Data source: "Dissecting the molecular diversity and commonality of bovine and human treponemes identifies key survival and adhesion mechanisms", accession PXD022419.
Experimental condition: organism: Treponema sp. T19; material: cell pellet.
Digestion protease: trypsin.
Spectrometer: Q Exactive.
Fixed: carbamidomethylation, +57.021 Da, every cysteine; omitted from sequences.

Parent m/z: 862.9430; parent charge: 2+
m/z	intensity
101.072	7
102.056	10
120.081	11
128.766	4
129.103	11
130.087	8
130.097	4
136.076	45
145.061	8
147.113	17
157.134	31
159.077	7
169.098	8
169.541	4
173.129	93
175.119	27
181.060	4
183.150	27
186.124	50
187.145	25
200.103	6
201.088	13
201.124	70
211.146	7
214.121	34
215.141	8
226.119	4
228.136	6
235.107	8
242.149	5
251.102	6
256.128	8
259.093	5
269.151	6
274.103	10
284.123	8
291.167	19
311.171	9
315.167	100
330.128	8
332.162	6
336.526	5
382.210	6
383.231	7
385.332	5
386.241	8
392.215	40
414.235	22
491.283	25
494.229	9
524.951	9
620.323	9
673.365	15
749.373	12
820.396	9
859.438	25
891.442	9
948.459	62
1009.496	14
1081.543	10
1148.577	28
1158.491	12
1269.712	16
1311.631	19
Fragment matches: 147.113 is y1, 291.167 is y3, 392.215 is y4, 491.283 is y5, 620.323 is y6, 749.373 is y7, 820.396 is y8, 891.442 is y9, 948.459 is y10, 1148.577 is y12, 1311.631 is y13, 201.124 is b2, 315.167 is b3, 414.235 is b4, 129.103 is y1-H2O, 130.087 is y1-NH3, 173.129 is a2, 386.241 is a4, 145.061 is GS internal, 159.077 is TG internal, 186.124 is NV-CO internal, 200.103 is GAA internal, 201.088 is AE internal, 214.121 is NV internal, 228.136 is IN internal, 242.149 is LGA internal, 251.102 is YS internal, 259.093 is EE internal, 330.128 is AEE internal, 102.056 is immonium E, 136.076 is immonium Y
Proposed peptide: SINVYSLGAAEEVTGSK
Match probability: 0.99
Runners-up: none
Molecular formula: C74H121N19O28
Calculated monoisotopic mass: 1723.8628 Da
Precursor error: +5.0 ppm
Measured neutral mass: 1723.871 Da